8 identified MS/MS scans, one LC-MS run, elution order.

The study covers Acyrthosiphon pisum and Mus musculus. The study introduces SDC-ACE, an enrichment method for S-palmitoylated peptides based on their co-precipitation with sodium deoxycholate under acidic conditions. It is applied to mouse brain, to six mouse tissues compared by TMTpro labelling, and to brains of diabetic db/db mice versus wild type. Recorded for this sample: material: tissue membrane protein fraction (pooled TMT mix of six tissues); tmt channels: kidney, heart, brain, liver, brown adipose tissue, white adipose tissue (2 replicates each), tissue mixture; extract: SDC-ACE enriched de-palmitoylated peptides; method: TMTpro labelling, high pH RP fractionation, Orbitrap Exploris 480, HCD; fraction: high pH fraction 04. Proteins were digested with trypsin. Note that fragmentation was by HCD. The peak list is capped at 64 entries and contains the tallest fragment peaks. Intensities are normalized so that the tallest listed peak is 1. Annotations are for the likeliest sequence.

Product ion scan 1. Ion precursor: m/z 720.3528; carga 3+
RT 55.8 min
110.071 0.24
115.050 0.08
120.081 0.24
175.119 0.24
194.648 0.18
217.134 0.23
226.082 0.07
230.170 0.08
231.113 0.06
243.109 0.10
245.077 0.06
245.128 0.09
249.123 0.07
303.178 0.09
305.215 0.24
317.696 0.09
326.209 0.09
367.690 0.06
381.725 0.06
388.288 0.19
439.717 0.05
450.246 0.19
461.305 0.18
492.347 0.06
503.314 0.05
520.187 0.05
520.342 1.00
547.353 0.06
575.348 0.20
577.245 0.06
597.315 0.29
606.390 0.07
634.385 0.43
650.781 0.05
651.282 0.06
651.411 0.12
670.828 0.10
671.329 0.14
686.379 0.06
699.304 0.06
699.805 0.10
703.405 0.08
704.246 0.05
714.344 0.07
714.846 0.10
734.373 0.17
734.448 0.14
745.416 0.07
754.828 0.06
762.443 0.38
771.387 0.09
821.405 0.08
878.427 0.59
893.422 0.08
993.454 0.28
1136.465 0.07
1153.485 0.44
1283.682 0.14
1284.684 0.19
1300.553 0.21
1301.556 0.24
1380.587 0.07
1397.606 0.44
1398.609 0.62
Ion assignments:
y1 +R: 175.119
y2 +Q: 303.178
y3 +F: 450.246
y4 +F: 597.315
y5 +H: 734.373
y5^2: 367.690
y6 +S: 821.405
y7 +G: 878.427
y7^2: 439.717
y8 +D: 993.454
y9 +C[+57.0215]: 1153.485
y9^2: 577.245
y10 +F: 1300.553
y10^2: 650.781
y11 +P: 1397.606
y11^2: 699.304
b2 +SK[+304.2071]: 520.342
b3 +N: 634.385
b3^2: 317.696
b4 +Q: 762.443
b4^2: 381.725
y9-17: 1136.465
y11-17: 1380.587
y12-17^2: 754.828
b2-17: 503.314
b4-17: 745.416
a2: 492.347
a3: 606.390
a4: 734.448
prec-18^3: 714.344
int(PF-28): 217.134
int(NQ): 243.109
int(PF): 245.128
int(PFC[+57.0215]D): 520.187
int(K[+304.2071]N): 547.353
immonium H: 110.071
immonium F: 120.081
cleaved tag: 305.215
y10^2 M+1: 651.282
y11^2 M+1: 699.805
y10 M+1: 1301.556
y11 M+1: 1398.609
Putative IDs:
1) SK[+304.2071]NQPFC[+57.0215]DGSHFFQR: 0.99
Explained intensity: 77%
Protein match: CDGSH iron-sulfur domain-containing protein 3, mitochondrial (Cisd3, B1AR13)
Species: Mus musculus
Order not shown by the fragments: S1-K2

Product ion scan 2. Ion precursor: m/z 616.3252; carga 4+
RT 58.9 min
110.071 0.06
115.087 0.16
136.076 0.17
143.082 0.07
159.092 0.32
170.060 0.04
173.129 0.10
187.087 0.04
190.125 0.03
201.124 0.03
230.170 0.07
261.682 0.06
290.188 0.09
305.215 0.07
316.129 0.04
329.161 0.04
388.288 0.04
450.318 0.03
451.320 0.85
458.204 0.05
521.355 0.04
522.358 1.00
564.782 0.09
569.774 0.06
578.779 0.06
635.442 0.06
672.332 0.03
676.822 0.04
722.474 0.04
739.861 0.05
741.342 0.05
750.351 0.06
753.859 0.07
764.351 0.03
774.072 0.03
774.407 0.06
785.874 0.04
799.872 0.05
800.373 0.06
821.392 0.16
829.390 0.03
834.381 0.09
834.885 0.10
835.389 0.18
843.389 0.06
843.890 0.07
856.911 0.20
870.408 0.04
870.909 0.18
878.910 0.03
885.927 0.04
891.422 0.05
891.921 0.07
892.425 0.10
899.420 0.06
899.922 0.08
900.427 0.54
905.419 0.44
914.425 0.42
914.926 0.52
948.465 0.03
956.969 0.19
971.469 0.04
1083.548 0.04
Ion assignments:
y1 +K[+304.2071]: 451.320
y2 +A: 522.358
y2^2: 261.682
y3 +I: 635.442
y4 +S: 722.474
y17^3: 774.072
b2 +AA: 143.082
b3 +W: 329.161
b4 +E: 458.204
b10^2: 564.782
b12^2 +NT: 672.332
b13^2 +Y: 753.859
b14^2 +Y: 835.389
b15^2 +A: 870.909
b16^2 +S: 914.425
b16-18^2: 905.419
a2: 115.087
int(SI-28): 173.129
int(SI): 201.124
int(WE): 316.129
immonium Y: 136.076
immonium W: 159.092
cleaved tag: 305.215
y17^3 M+1: 774.407
b16^2 M+1: 914.926
Putative IDs:
1) AAWEVDSGRRNTYYASIAK[+304.2071]: 0.99
Explained intensity: 63%
Protein match: Medium-chain specific acyl-CoA dehydrogenase, mitochondrial (Acadm, P45952)
Species: Mus musculus
Order not shown by the fragments: V5-R10, N11-T12

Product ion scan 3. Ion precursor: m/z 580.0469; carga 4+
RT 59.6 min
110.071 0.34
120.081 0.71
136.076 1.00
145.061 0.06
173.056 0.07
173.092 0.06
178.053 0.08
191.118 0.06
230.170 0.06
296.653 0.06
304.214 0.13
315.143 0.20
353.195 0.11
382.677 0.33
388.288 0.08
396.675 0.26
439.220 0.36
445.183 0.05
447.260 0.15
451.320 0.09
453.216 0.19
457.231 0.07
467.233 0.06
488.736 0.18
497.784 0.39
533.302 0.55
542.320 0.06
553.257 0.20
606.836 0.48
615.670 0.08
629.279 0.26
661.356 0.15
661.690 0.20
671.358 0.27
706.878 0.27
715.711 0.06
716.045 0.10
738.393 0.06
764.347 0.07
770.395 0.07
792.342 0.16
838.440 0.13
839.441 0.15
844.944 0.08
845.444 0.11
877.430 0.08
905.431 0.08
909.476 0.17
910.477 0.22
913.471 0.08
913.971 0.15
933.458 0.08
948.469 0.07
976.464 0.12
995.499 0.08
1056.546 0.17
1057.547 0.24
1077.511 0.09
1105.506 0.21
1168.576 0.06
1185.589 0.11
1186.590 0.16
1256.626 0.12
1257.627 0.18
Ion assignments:
y1 +K[+304.2071]: 451.320
y2^2 +R: 304.214
y5^2 +GND: 447.260
y6^2 +T: 497.784
y7^2 +A: 533.302
y8^2 +F: 606.836
y9^2 +E: 671.358
y10^2 +A: 706.878
y12^2 +YL: 844.944
y13^3 +R: 615.670
y14^3 +H: 661.356
y15^3 +Y: 715.711
b2 +GD: 173.056
b5 +YHR: 629.279
b5^2: 315.143
b6 +Y: 792.342
b6^2: 396.675
b7 +L: 905.431
b7^2: 453.216
b8 +A: 976.464
b8^2: 488.736
b9 +E: 1105.506
b9^2: 553.257
a2: 145.061
a6: 764.347
a7: 877.430
a8: 948.469
a9: 1077.511
int(AT): 173.092
int(YHR): 457.231
immonium H: 110.071
immonium F: 120.081
immonium Y: 136.076
y14^3 M+1: 661.690
y15^3 M+1: 716.045
y12^2 M+1: 845.444
Putative IDs:
1) GDYHRYLAEFATGNDRK[+304.2071]: 0.99
Explained intensity: 68%
Protein match: 14-3-3 protein epsilon (Ywhae, P62259)
Species: Mus musculus
Order not shown by the fragments: G1-D2, G13-D15

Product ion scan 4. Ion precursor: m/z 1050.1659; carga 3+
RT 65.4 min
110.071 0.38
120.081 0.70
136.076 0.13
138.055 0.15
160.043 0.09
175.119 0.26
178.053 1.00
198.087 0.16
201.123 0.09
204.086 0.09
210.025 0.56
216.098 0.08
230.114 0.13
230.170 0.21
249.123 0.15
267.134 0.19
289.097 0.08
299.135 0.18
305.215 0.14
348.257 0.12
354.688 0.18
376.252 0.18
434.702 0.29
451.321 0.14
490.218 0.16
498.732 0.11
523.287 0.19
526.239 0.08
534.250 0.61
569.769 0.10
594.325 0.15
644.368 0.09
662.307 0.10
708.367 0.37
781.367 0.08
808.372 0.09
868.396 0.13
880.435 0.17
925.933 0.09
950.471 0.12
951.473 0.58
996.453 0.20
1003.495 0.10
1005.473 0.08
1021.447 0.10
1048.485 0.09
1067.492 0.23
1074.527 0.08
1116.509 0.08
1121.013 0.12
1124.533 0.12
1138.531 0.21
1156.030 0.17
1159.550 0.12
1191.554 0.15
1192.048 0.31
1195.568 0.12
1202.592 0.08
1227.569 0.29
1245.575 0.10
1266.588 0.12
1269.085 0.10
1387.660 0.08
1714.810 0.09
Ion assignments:
y2 +FT: 267.134
b1 +[+304.2071]-A: 376.252
b2 +M[+15.9949]: 523.287
b3 +A: 594.325
b4 +N: 708.367
b5 +C[+57.0215]: 868.396
b6 +Q: 996.453
b7 +A: 1067.492
b8 +A: 1138.531
b9 +Q: 1266.588
b14^2: 925.933
b17^2 +TGS: 1048.485
b20^2 +SGA: 1156.030
b21^2 +A: 1191.554
y2-18: 249.123
b4-64: 644.368
b7-64: 1003.495
b8-64: 1074.527
b9-64: 1202.592
b23-17^2: 1269.085
a1: 348.257
int(SGA-18): 198.087
int(SGA): 216.098
immonium H: 110.071
immonium F: 120.081
immonium Y: 136.076
cleaved tag: 305.215
b21^2 M+1: 1192.048
Putative IDs:
1) [+304.2071]-AM[+15.9949]ANC[+57.0215]QAAQGQYVHTGSSGAAATQSLFT: 0.99
Explained intensity: 42%
Protein match: Fructose-bisphosphate aldolase B (Aldob, Q91Y97)
Species: Mus musculus
Order not shown by the fragments: G10-H14, T15-S17, S18-A20, A22-L26, F27-T28

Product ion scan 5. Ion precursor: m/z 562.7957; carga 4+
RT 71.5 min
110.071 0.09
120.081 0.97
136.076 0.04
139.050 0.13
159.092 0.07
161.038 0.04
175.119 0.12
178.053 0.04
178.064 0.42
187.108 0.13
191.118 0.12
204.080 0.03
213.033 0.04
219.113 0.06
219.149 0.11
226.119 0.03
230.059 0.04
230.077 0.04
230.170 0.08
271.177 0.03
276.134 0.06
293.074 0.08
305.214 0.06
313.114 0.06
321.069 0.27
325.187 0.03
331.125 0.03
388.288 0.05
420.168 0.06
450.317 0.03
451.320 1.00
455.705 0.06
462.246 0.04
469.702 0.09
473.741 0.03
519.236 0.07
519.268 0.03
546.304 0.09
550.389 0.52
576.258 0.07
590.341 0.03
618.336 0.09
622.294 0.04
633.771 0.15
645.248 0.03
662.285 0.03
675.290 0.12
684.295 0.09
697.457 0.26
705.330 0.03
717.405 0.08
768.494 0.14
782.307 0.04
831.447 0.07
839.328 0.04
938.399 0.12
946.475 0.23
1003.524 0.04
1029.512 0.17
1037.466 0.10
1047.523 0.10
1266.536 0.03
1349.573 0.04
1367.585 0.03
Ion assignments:
y1 +K[+304.2071]: 451.320
y2 +V: 550.389
y3 +F: 697.457
y4 +A: 768.494
b2 +C[+57.0215]C[+57.0215]: 321.069
b5 +PQV: 645.248
b6 +H: 782.307
b7 +G: 839.328
b7^2: 420.168
b8 +V: 938.399
b8^2: 469.702
b9 +V: 1037.466
b9^2: 519.236
b10^2 +N: 576.258
b11 +D: 1266.536
b11^2: 633.771
b12 +T: 1367.585
b12^2: 684.295
b12-18: 1349.573
b12-18^2: 675.290
a2: 293.074
int(AF-28): 191.118
int(AF): 219.113
int(PQ): 226.119
int(ND): 230.077
int(NDT-18): 313.114
int(PQV): 325.187
int(NDT): 331.125
int(PQVH): 462.246
int(PQVHG): 519.268
int(PQVHGV): 618.336
immonium H: 110.071
immonium F: 120.081
cleaved tag: 305.214
Putative IDs:
1) C[+57.0215]C[+57.0215]PQVHGVVNDTIAFVK[+304.2071]: 0.99
Explained intensity: 67%
Protein match: Histidine ammonia-lyase (Hal, P35492)
Species: Mus musculus
Order not shown by the fragments: P3-V5

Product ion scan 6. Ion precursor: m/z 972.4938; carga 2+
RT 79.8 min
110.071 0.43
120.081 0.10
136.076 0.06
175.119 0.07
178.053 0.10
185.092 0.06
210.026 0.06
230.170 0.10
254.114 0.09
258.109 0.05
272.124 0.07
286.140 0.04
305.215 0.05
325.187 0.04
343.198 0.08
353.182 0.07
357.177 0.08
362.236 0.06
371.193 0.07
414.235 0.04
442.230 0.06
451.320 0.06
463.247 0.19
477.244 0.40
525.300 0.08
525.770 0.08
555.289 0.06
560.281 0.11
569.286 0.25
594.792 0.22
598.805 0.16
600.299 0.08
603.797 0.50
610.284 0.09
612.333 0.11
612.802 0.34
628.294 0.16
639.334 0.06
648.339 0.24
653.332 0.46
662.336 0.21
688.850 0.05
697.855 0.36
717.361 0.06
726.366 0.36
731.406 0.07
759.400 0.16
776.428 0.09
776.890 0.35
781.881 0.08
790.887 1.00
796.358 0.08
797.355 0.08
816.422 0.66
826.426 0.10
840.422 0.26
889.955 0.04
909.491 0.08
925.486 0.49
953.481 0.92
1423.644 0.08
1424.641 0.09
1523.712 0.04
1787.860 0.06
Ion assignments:
b1 +[+304.2071]-G: 362.236
b2 +Y: 525.300
b3 +S: 612.333
b4 +F: 759.400
b5 +G: 816.422
b6 +H: 953.481
b8^2 +PS: 569.286
b9^2 +S: 612.802
b10^2 +V: 662.336
b11^2 +A: 697.855
b12^2 +G: 726.366
b13^2 +E: 790.887
b14^2 +V: 840.422
b15^2 +V: 889.955
b8-18^2: 560.281
b9-18^2: 603.797
b10-18^2: 653.332
b11-18^2: 688.850
b12-18^2: 717.361
b13-18^2: 781.881
a4: 731.406
a6: 925.486
int(PS): 185.092
int(PSS-18): 254.114
int(AGE): 258.109
int(PSS): 272.124
int(GEV): 286.140
int(VAGE): 357.177
int(PSSV): 371.193
int(PSSVA): 442.230
immonium H: 110.071
immonium F: 120.081
immonium Y: 136.076
cleaved tag: 305.215
Putative IDs:
1) [+304.2071]-GYSFGHPSSVAGEVVF: 0.99
Explained intensity: 70%
Protein match: Carbamoyl-phosphate synthase [ammonia], mitochondrial (Cps1, Q8C196)
Species: Mus musculus
Order not shown by the fragments: P7-S8

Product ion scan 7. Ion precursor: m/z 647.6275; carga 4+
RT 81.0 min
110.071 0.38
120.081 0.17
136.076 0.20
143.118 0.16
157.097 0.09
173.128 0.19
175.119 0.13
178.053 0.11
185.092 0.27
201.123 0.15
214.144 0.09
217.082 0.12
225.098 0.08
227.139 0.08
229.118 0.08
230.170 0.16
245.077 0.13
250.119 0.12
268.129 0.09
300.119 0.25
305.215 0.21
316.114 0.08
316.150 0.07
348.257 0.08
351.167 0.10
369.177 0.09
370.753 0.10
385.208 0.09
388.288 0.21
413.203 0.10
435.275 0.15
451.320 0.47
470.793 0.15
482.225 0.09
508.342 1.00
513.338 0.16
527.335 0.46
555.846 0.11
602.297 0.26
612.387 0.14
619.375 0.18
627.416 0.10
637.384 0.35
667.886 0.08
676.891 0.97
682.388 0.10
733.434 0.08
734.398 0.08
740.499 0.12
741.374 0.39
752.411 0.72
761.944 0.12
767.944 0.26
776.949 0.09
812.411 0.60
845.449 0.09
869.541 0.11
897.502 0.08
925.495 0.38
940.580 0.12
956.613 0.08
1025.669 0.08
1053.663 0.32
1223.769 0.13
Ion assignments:
y1 +K[+304.2071]: 451.320
y2 +G: 508.342
y3 +E: 637.384
y4 +D: 752.411
b8^2: 555.846
b9 +L: 1223.769
b9^2: 612.387
b12^2 +PSD: 761.944
y3-18: 619.375
y4-18: 734.398
a2: 143.118
int(PSD): 300.119
int(SDI): 316.150
int(LPSD): 413.203
int(PPK[+304.2071]): 627.416
int(IPPK[+304.2071]): 740.499
int(PPK[+304.2071]IE): 869.541
int(PPK[+304.2071]IEA): 940.580
int(PK[+304.2071]IEAL): 956.613
cleaved tag: 305.215
Putative IDs:
1) GIPPK[+304.2071]IEALPSDISIDEGK[+304.2071]: 0.90
Explained intensity: 36%
Protein match: Titin (Ttn, A2ASS6)
Species: Mus musculus
Order not shown by the fragments: G1-A8, P10-D12, I13-I15

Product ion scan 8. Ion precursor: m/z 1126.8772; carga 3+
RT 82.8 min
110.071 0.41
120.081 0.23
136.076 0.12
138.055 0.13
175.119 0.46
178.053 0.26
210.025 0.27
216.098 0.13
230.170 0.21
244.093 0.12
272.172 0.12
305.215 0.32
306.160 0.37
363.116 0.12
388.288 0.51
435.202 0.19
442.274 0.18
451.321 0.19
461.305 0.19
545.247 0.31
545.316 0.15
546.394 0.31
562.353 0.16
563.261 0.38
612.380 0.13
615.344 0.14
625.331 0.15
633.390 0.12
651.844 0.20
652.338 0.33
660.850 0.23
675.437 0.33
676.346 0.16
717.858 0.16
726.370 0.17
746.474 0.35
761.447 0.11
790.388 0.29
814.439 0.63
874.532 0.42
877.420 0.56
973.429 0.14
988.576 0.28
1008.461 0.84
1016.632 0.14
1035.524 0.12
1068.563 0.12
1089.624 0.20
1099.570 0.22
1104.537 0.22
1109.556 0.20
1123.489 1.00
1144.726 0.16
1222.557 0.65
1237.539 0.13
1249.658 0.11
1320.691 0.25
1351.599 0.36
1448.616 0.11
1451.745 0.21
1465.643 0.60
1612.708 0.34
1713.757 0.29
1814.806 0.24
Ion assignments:
y1 +R: 175.119
y2 +M: 306.160
y3 +E: 435.202
y4 +Q: 563.261
y5 +I: 676.346
y6 +N: 790.388
y7 +S: 877.420
y8 +M: 1008.461
y9 +D: 1123.489
y10 +V: 1222.557
y11 +E: 1351.599
y12 +N: 1465.643
y13 +F: 1612.708
y14 +T: 1713.757
y15 +T: 1814.806
b2 +LK[+304.2071]: 546.394
b3 +E: 675.437
b4 +A: 746.474
b5 +Q: 874.532
b6 +N: 988.576
b7 +T: 1089.624
b7^2: 545.316
b8 +C[+57.0215]: 1249.658
b8^2: 625.331
b9 +A: 1320.691
b9^2: 660.850
b10 +M: 1451.745
b10^2: 726.370
y4-18: 545.247
y12-17: 1448.616
b9-18^2: 651.844
b9-17^2: 652.338
b10-17^2: 717.858
int(NT): 216.098
int(NE): 244.093
int(C[+57.0215]AM): 363.116
int(K[+304.2071]E): 562.353
int(K[+304.2071]EA): 633.390
int(K[+304.2071]EAQ): 761.447
immonium F: 120.081
cleaved tag: 305.215
Putative IDs:
1) LK[+304.2071]EAQNTC[+57.0215]AMLTTFNEVDMSNIQEMR: 0.98
Explained intensity: 71%
Protein match: Dihydrolipoyllysine-residue succinyltransferase component of 2-oxoglutarate dehydrogenase complex, mitochondrial (Dlst, Q9D2G2)
Species: Mus musculus
Order not shown by the fragments: L1-K2